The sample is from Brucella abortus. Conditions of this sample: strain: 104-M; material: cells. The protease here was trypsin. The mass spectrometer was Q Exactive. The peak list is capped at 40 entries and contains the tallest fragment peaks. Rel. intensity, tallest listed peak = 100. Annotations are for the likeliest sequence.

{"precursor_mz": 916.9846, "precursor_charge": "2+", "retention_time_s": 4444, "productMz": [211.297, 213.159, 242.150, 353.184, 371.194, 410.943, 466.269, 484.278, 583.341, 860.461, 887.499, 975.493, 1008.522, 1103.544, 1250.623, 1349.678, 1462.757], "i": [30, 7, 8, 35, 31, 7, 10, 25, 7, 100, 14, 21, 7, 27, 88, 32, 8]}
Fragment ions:
213.159  int(LV)
242.150  int(LQ)
353.184  b3-H2O
371.194  b3
466.269  b4-H2O
484.278  b4
583.341  b5
860.461  y8
975.493  y9
1103.544  y10
1250.623  y11
1349.678  y12
1462.757  y13
Hits: {"ELQLVFQDPFGSLSPR": 0.90}
Mods: none
Theoretical neutral mass: 1831.9468 Da
Explained intensity: 87%
Cleavages seen: 6 of 15
From protein: Nickel import system ATP-binding protein NikD (BruAb2_0688, Q577T9)
Location: 360-375
Protein's organism: Brucella abortus